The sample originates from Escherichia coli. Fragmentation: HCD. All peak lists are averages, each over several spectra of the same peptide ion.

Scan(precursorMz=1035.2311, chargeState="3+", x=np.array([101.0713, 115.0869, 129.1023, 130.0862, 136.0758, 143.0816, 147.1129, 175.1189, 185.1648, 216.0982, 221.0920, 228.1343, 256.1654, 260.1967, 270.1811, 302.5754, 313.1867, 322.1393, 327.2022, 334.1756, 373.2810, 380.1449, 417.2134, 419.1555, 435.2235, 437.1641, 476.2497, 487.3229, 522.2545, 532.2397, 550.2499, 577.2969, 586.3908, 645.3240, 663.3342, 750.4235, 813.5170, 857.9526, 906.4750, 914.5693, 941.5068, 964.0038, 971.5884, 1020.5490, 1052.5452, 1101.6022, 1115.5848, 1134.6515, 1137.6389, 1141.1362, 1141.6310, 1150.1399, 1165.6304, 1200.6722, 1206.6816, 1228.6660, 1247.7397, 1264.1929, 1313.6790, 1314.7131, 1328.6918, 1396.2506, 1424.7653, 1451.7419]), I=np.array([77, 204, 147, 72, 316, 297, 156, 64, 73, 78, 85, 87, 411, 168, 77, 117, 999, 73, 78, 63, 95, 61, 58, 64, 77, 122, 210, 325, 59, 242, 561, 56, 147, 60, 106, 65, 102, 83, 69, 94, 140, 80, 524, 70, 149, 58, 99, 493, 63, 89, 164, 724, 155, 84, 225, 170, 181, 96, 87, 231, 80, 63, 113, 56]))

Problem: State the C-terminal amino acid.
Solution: That is lysine (K).

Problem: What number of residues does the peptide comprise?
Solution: 28 residues long.

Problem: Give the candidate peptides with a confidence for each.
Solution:
1. (+43.01)-VIGYTDLPGRLPTQSSQLYGTNLVNLLK (99%)

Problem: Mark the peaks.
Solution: 313.1867: b3, 1150.1399: y21^2, 971.5884: y9, 1134.6515: y10, 256.1654: b2, 487.3229: y4, 136.0758: Y immonium, 143.0816: b1, 1314.7131: y24^2, 1206.6816: y22^2, 476.2497: b4, 115.0869: a1, 1247.7397: y11, 1228.6660: b11, 260.1967: y2, 1141.6310: y21-NH3^2, 147.1129: y1, 129.1023: y1-H2O, 586.3908: y5, 437.1641: internal GYTD, 1424.7653: y26^2, 813.5170: y7, 1115.5848: b10, 1264.1929: y23^2, 373.2810: y3, 914.5693: y8, 1141.1362: y21-H2O^2, 228.1343: internal NL, 221.0920: internal GY, 1200.6722: a11, 216.0982: internal QS, 327.2022: internal NLV, 435.2235: internal IGYT, 101.0713: Q immonium, 322.1393: internal GYT, 130.0862: y1-NH3, 1396.2506: y25^2, 334.1756: internal IGY, 380.1449: internal YTD, 577.2969: b5

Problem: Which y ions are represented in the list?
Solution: y1, y2, y3, y4, y5, y7, y8, y9, y10, y11, y21, y22, y23, y24, y25 and y26.